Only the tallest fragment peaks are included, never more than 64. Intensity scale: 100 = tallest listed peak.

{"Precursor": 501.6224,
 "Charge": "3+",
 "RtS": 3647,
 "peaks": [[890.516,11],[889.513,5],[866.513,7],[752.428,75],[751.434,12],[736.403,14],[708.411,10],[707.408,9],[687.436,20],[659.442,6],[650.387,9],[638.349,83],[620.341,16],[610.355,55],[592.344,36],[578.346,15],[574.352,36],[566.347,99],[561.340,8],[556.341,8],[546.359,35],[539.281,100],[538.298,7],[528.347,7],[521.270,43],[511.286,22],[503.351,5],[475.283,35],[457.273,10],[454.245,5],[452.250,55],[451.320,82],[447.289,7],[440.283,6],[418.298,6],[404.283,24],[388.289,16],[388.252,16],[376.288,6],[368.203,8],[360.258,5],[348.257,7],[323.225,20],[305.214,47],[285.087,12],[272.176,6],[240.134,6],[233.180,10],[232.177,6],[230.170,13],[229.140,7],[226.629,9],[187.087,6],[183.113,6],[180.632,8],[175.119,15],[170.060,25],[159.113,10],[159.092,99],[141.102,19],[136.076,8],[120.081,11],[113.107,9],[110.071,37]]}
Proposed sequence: [+304.2071]-M[+15.9949]SVIWDK[+304.2071], probability 99%
Formula: C56[13C]14H113N11[15N]4O18S; Precursor error: -0.4 ppm; Observed mass: 1501.845 Da; Order not shown by the fragments: none
Interpreted peaks:
159.09 immonium W
305.21 whole tag
368.20 y3-NH3(2+)
451.32 y1
452.25 b1
475.28 b2-CH4SO
511.29 a2
521.27 b2-H2O
539.28 b2
566.35 y2
574.35 b3-CH4SO
610.36 a3
620.34 b3-H2O
638.35 b3
687.44 b4-CH4SO
751.43 b4
752.43 y3

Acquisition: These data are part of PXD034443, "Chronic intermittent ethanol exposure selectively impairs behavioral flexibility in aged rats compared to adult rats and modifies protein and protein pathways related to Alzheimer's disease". The analysed material came from Rattus norvegicus. Digestion was done with trypsin. Instrument used: Q Exactive HF.